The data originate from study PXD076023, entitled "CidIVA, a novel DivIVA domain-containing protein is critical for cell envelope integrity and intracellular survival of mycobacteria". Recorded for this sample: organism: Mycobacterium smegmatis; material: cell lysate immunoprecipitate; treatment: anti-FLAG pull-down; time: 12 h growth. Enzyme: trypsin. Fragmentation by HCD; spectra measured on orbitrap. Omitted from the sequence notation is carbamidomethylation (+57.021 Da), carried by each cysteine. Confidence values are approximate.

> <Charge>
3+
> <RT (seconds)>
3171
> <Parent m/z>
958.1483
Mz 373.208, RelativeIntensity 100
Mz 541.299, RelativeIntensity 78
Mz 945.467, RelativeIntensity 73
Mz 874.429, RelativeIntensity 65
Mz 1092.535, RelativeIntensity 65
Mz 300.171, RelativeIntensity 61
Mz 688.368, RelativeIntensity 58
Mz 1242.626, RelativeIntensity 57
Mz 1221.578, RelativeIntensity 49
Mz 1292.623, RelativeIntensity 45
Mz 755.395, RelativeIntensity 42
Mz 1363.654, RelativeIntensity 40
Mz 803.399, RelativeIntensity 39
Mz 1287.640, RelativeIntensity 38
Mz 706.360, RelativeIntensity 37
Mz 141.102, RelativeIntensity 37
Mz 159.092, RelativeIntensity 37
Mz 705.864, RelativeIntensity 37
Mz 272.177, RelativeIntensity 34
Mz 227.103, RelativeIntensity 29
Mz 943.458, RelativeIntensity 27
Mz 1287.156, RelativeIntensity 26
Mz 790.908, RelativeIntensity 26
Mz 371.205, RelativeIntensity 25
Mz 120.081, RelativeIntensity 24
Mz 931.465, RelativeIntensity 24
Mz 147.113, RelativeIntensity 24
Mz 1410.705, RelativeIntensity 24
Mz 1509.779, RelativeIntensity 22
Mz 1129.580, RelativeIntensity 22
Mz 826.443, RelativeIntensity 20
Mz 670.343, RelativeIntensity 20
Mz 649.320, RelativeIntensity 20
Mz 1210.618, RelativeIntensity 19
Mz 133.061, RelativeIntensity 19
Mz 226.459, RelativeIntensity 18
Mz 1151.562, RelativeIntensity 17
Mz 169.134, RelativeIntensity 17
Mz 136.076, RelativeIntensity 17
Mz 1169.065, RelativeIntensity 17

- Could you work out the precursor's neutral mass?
  Result 2871.423 Da; calc: (m/z − 1.00728) × 3.

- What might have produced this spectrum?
  - IWAEAGFRPVDPAVAAEFAADFPAPEK [0.99]

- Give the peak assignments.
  [(373.208, "y3"), (541.299, "y5"), (945.467, "y9"), (874.429, "y8"), (1092.535, "y10"), (300.171, "b2"), (688.368, "y6"), (1242.626, "b11"), (1221.578, "y11"), (1292.623, "y12"), (755.395, "b14++"), (1363.654, "y13"), (803.399, "y7"), (706.360, "b13++ iso1"), (159.092, "W immonium"), (705.864, "b13++"), (272.177, "a2"), (227.103, "int(PE)"), (790.908, "b15++"), (371.205, "b3"), (120.081, "F immonium"), (931.465, "b8"), (147.113, "y1"), (1410.705, "b13"), (1509.779, "b14"), (826.443, "b16++"), (670.343, "b12++"), (1151.562, "y22++")]

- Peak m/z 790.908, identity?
  Peak at m/z 790.908, assigned b15++: the first 15 residues (IWAEAGFRPVDPAVA), charge 2+.

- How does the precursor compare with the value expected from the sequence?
  The theoretical value, m/z 958.1483, yields a relative error of 0.0 ppm.

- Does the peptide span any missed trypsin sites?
  Count: 0.

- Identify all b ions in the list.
  b2, b3, b8, b11, b12, b13, b14, b15 and b16.